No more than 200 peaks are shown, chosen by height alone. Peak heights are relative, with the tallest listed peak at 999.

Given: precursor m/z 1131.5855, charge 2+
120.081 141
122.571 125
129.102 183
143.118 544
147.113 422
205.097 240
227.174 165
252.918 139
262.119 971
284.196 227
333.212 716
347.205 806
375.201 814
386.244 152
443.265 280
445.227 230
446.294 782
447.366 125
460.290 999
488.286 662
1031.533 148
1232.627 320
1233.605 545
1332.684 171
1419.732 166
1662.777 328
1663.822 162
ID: GFGILIDQSVSDQNENVISVK (prob. 90%)
Calculated mass: 2261.1539 Da; Precursor mass error: +1.1 ppm; Backbone bonds with an ion: 8 of 20; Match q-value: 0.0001; Source protein: Uncharacterized protein YqaP (yqaP, P45913); Protein positions: 97-117; Observed mass: 2261.156 Da; Stretches of unproven order: G1-F2, I6-D12, Q13-V17, S19-V20
Peak labels:
147.113,y1+
333.212,y3+
446.294,y4+
205.097,b2+
262.119,b3+
375.201,b4+
488.286,b5+
1232.627,b12+
129.102,y1-H2O+
347.205,a4+
460.290,a5+
227.174,internal IL
284.196,internal GIL
120.081,imm. F

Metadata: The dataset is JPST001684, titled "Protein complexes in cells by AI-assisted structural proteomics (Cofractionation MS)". Derived from Bacillus subtilis subsp. subtilis str. 168. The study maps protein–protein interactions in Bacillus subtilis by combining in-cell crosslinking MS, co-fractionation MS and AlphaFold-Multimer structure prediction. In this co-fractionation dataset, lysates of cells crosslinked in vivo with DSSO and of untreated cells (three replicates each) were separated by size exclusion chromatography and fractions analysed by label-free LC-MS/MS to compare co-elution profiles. The sample: strain: 168. Digestion of the proteins employed trypsin. Acquisition was done on Q Exactive.